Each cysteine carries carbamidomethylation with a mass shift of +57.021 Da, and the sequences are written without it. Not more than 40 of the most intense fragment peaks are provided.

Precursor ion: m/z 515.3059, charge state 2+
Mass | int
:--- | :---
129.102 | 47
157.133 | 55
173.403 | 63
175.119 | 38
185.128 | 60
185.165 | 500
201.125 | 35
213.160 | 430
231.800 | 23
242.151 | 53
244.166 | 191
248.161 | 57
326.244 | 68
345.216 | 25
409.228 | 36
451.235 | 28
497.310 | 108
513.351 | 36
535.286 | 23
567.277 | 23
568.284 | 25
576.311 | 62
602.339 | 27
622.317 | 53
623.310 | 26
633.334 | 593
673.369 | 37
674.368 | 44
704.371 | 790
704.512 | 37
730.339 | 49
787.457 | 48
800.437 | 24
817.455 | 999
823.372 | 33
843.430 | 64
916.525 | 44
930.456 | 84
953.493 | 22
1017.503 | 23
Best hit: LVIAGSNISR (high)
Modified residues: none
Elemental formula: C44H80N14O14
Calculated monoisotopic mass: 1028.5978 Da
Matched intensity: 76%
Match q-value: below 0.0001
Protein: N-acetylglucosaminyl-diphospho-decaprenol L-rhamnosyltransferase (wbbL3, A0A0D8FVD5)
Position in protein: 630-639
Neutral mass: 1028.597 Da
Order taken from the database: S6-S9
Peak assignments:
| m/z | ion |
|---|---|
| 157.133 | internal IA-CO |
| 175.119 | y(1) |
| 185.128 | internal IA |
| 185.165 | a(2) |
| 201.125 | internal IS |
| 213.160 | b(2) |
| 242.151 | internal IAG |
| 326.244 | b(3) |
| 409.228 | y(8) 2+ |
| 576.311 | y(5) |
| 633.334 | y(6) |
| 704.371 | y(7) |
| 800.437 | y(8)-NH3 |
| 817.455 | y(8) |
| 916.525 | y(9) |
Apparently also in the isolation window: AEHIWEGVSSATTR, charge 3, m/z 515.25; its peaks: b(4) 451.235, y(5) 535.286, y(6) 622.317, b(7) 823.372

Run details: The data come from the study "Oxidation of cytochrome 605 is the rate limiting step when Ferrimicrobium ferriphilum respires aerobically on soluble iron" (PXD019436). Species sampled: Ferrimicrobium acidiphilum DSM 19497. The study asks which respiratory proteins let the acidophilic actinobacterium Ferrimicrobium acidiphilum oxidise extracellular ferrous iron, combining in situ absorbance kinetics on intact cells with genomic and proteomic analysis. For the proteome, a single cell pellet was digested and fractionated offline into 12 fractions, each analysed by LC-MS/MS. The proteins underwent trypsin digestion. Peptides were fragmented with HCD and the spectra were recorded on Orbitrap Fusion.